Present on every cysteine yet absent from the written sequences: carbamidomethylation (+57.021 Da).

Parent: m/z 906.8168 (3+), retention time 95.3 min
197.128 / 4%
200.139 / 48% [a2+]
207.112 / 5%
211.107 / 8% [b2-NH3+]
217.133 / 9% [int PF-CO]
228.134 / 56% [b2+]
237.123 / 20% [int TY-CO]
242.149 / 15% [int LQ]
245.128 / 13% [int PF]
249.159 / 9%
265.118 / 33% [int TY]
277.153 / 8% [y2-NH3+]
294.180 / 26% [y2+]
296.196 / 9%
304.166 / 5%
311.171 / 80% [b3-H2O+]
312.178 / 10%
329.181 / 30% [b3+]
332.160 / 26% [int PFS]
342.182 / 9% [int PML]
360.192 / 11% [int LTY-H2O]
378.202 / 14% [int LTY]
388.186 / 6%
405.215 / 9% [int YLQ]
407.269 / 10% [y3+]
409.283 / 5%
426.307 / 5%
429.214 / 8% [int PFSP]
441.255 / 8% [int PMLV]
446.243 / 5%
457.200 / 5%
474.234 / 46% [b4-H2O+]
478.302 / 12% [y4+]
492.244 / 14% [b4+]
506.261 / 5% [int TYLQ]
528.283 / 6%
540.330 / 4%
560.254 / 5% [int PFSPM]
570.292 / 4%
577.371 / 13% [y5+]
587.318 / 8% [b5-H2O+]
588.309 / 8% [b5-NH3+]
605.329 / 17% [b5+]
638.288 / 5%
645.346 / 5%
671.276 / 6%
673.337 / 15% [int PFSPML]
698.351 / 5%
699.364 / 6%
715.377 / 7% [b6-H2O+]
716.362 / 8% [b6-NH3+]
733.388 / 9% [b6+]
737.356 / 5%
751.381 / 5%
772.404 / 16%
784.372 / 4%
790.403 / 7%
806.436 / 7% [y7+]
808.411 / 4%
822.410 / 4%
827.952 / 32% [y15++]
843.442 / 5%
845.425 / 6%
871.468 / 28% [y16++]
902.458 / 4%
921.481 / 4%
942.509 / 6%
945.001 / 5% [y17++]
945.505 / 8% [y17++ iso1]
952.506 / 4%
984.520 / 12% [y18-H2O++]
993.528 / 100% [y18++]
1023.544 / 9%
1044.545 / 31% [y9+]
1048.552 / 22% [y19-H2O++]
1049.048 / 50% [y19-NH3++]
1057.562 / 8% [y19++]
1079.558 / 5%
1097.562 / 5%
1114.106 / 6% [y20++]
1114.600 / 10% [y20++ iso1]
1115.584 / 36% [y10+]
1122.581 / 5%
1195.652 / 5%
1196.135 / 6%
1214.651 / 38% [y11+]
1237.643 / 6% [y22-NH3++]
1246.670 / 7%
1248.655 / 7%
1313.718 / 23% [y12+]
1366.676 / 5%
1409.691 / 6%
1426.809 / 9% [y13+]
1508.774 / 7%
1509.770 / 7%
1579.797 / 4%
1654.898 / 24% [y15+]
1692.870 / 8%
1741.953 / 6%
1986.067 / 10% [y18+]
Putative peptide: NLTYLQPFSPMLVVAHTNDVALFK
Estimated confidence: very high, 99%
Formula: C127H196N30O34S
Calculated monoisotopic mass: 2717.4251 Da
Precursor error: +1.3 ppm
Bonds covered: 18 of 23
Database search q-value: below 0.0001

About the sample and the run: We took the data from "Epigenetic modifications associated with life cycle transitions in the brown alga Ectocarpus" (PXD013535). The sample derives from Ectocarpus siliculosus. Conditions of this sample: strain: Ec32; material: histones from isolated nuclei; extract: acid-extracted histones, SDS-PAGE gel band, protease digest. The sample was digested using trypsin. Spectra from Q Exactive HF-X, fragmentation method HCD.